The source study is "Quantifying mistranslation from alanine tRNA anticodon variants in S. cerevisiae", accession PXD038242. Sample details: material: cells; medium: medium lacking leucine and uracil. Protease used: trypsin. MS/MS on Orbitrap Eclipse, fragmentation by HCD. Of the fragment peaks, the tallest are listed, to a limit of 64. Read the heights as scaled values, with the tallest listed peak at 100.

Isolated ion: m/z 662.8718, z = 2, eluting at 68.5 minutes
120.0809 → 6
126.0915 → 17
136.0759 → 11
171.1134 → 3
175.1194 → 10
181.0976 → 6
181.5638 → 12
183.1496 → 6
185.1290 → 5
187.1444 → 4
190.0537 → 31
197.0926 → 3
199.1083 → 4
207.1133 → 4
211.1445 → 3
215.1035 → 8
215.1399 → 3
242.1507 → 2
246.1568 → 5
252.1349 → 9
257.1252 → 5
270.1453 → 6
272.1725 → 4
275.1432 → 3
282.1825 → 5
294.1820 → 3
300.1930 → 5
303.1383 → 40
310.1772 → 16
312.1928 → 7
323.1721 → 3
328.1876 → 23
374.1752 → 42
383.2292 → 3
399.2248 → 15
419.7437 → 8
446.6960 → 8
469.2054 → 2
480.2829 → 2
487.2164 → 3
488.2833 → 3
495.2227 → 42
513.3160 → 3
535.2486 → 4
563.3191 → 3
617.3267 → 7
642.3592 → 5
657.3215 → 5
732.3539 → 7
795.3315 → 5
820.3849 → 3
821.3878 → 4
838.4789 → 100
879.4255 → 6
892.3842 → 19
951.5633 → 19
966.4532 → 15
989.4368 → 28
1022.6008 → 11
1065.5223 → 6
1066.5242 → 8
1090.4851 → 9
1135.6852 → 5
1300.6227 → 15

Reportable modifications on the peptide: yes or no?
Yes, it carries acetylation on the N-terminus, oxidation on M1 and acetylation on K8.

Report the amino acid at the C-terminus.
That is arginine (R).

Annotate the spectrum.
* 175.12 = y1
* 272.17 = y2
* 513.32 = y4
* 642.36 = y5
* 838.48 = y7
* 419.74 = y7(2+)
* 951.56 = y8
* 1022.60 = y9
* 1135.69 = y10
* 190.05 = b1
* 303.14 = b2
* 374.18 = b3
* 310.18 = b3-CH4SO
* 275.14 = a2
* 183.15 = int LP-CO
* 185.13 = int IA
* 211.14 = int LP
* 242.15 = int K(ac)A
* 282.18 = int ALP
* 399.22 = int VEK(ac)
* 126.09 = imm K(ac)-NH3

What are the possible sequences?
#1 (ac)-M(ox)IALPVEK(ac)APR (confident)

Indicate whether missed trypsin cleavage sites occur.
Missed cleavages: none.

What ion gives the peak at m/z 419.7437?
m/z 419.7437 corresponds to y7(2+), i.e. the last 7 residues (PVEKAPR), charge 2+.

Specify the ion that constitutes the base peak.
m/z 838.4789: y7, the last 7 residues (PVEKAPR), charge 1+.